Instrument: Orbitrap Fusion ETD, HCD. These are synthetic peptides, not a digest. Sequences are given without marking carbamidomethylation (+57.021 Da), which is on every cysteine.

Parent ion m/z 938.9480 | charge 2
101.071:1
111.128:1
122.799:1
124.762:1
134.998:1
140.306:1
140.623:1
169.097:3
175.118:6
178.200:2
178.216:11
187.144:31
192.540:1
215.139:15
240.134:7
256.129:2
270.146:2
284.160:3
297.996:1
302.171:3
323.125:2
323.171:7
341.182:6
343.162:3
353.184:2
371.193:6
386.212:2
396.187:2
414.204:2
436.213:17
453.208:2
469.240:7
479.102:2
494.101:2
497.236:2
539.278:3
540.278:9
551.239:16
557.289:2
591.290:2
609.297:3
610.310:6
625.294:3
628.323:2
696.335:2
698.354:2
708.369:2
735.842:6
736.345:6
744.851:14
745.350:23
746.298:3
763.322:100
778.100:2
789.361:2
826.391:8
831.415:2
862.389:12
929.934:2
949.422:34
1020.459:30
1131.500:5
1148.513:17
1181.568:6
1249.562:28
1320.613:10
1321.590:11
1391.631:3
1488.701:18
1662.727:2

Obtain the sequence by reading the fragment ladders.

Neutral mass 1875.881 Da (precursor m/z 938.9480, 2+).

Start at 19.018 (water plus a proton) and follow the y series from the C-terminus:
y1 175.118: +156.100 = R
y(n) 436.213: +261.095 = maybe C(+57.02) + T, or F + N, or M(+15.99) + N; order not shown
y(n) 551.239: +115.026 = D
y(n) 763.322: +212.083 = maybe D + P; order not shown
y(n) 862.389: +99.067 = V
y(n) 949.422: +87.033 = S
y(n) 1020.459: +71.037 = A
y(n) 1148.513: +128.054 = Q
y(n) 1249.562: +101.049 = T
y(n) 1320.613: +71.051 = A
y(n) 1391.631: +71.018 = A
y(n) 1488.701: +97.070 = P
The gap from the last y ion to the whole peptide (MH+) is 388.19, which corresponds to an open gap

The b series goes from the N-terminus, and its starting value is a proton (1.007):
b2 215.139: +214.132 = maybe L/I + T; order not shown
b3 302.171: +87.032 = S
b(n) 557.289: +255.118 = an open gap
b(n) 628.323: +71.034 = A

Across the two ladders, b 302.171 to the complement of y 1488.701: 87.02 = S

Partial sequence: <214.132>SSPAATQASV<212.083>D<261.095>R.

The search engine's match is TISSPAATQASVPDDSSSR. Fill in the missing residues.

214.132 Da is TI, whose residues add up to 214.132.
212.083 Da is PD, whose residues add up to 212.080.
261.095 Da is SSS, whose residues add up to 261.096.
Peptide mass: 1875.881 Da (calculated).

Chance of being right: 0.99
Labelled peaks: y7 = 763.322 | y9 = 949.422 | a2 = 187.144 | y10 = 1020.459 | y12 = 1249.562 | y15^2+ isotope = 745.350 | y15 = 1488.701 | y11 = 1148.513 | y4 = 436.213 | y5 = 551.239 | b2 = 215.139 | y15^2+ = 744.851 | y8 = 862.389 | y13 = 1320.613 | internal PAATQA = 540.278 | internal PAA = 240.134 | internal PAATQ = 469.240 | y15-17^2+ = 736.345 | internal PAAT = 341.182 | b4-18 = 371.193 | y1 = 175.118 | y15-18^2+ = 735.842 | b7-18 = 610.310 | y11-17 = 1131.500 | b3-18 = 284.160 | b3 = 302.171 | y7-17 = 746.298 | y12^2+ = 625.294 | b6-18 = 539.278 | y14 = 1391.631 | internal PA = 169.097 | internal SSPA = 343.162 | p-18^2+ = 929.934 | y14^2+ = 696.335 | internal SPA = 256.129 | y17 = 1662.727 | b7 = 628.323 | b6 = 557.289 | Q immonium = 101.071